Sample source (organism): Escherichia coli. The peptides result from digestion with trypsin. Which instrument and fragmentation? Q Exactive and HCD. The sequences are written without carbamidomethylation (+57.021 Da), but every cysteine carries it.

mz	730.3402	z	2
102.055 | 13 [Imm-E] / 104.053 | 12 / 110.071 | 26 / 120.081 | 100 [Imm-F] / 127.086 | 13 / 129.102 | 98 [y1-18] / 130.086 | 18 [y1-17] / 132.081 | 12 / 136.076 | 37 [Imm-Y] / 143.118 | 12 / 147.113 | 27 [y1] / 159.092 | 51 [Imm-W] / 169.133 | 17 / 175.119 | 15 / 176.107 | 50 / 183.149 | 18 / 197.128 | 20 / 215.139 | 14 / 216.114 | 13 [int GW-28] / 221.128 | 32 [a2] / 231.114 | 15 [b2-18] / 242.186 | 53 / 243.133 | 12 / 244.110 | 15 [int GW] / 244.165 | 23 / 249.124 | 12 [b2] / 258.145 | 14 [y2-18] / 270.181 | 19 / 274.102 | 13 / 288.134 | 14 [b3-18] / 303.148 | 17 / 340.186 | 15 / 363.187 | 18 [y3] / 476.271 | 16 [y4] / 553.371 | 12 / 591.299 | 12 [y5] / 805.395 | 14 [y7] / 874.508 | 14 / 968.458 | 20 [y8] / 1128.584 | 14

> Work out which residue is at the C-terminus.
The residue is lysine (K).

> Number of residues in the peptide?
Peptide length = 12 residues.

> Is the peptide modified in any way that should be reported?
No, none to report.

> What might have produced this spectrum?
FTGWYDVDLSEK
Confidence: 99%

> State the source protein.
2,3-bisphosphoglycerate-dependent phosphoglycerate mutase (gpmA, P62709), residues 22 to 33.

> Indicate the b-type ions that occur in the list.
b2.